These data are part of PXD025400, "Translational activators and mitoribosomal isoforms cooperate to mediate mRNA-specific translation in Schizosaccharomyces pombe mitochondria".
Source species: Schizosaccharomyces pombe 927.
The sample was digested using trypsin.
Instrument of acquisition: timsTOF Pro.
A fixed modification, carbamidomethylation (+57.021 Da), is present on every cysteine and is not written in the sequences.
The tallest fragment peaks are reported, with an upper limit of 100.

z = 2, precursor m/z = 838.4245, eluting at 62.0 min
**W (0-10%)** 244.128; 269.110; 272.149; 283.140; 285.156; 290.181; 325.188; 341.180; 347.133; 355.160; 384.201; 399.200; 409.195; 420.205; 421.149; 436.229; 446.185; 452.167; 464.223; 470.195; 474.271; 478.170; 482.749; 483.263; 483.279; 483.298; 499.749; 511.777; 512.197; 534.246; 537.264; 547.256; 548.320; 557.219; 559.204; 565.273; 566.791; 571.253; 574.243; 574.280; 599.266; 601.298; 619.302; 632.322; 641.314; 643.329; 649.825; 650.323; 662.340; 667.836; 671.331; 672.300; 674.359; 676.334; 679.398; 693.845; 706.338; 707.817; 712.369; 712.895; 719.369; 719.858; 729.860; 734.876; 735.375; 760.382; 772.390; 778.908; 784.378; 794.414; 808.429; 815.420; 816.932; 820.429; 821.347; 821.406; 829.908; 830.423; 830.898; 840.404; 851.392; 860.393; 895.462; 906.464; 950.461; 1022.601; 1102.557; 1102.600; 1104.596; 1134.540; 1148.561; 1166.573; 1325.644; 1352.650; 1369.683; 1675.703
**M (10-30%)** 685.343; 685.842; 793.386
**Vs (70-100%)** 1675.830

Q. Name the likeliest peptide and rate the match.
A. DKSDQPIVEVEFNR [confident, 99%]

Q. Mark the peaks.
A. precursor 1675.830, b(12)-18^2+ iso1 685.842, b(12)-18^2+ 685.343, y(6) 793.386, b(5) 574.243, b(5)-17 557.219, y(9) 1102.600, b(4) 446.185, y(4) 565.273, b(12)-18 1369.683, b(7) 784.378, precursor-17^2+ 829.908, y(3) 436.229, y(13)-17^2+ 772.390, b(2) 244.128, y(4)-18 547.256

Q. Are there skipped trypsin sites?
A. 1 found, after K2.

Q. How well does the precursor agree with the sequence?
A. The theoretical value, m/z 838.4179, yields a relative error of +7.8 ppm.

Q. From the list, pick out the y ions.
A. y3, y4, y6 and y9.